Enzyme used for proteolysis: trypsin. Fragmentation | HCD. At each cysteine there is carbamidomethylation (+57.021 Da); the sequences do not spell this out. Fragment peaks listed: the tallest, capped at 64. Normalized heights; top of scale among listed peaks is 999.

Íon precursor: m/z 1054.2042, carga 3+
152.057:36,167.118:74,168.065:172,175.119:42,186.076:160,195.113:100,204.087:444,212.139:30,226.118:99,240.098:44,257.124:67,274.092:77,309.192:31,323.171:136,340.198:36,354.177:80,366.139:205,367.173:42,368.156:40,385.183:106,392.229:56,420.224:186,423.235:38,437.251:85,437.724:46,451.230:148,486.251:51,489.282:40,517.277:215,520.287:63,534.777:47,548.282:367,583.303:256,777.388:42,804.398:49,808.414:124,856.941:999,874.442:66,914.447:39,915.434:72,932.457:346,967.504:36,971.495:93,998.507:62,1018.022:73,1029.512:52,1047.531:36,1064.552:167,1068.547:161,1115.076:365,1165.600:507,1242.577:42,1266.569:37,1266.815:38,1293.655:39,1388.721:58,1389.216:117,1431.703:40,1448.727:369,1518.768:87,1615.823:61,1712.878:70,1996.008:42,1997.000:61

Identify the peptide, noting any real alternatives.
QQQPPPQQPPPPQPPPQQPPPPPSYSPAR
Probability correct: 0.98

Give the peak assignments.
int(PP-CO) at 167.118 | y1 at 175.119 | int(PP) at 195.113 | int(QP) at 226.118 | b2-NH3 at 240.098 | b2 at 257.124 | int(QPP) at 323.171 | int(QQP) at 354.177 | b3-H2O at 367.173 | b3-NH3 at 368.156 | b3 at 385.183 | int(QPPP) at 420.224 | y8^2 at 437.724 | int(QQPP) at 451.230 | y9^2 at 486.251 | int(PPPPQ) at 517.277 | y10^2 at 534.777 | int(PPPQQ) at 548.282 | y11^2 at 583.303 | y7 at 777.388 | b7 at 804.398 | y15^2 at 808.414 | y16^2 at 856.941 | y8 at 874.442 | b8-H2O at 914.447 | b8-NH3 at 915.434 | b8 at 932.457 | y9 at 971.495 | y19^2 at 1018.022 | b9 at 1029.512 | y10 at 1068.547 | y21^2 at 1115.076 | y11 at 1165.600 | y12 at 1293.655 | y26^2 at 1388.721 | y26^2+i at 1389.216 | b13-NH3 at 1431.703 | b13 at 1448.727 | y14 at 1518.768 | y15 at 1615.823 | y16 at 1712.878 | b18 at 1996.008 | b18+i at 1997.000

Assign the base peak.
The peak at m/z 856.941 is assigned to y16^2, which represents the last 16 residues (PPPQQPPPPPSYSPAR), charge 2+.

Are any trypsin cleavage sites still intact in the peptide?
No missed sites.

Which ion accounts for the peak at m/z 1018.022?
m/z 1018.022 is y19^2: the last 19 residues (PPQPPPQQPPPPPSYSPAR), charge 2+.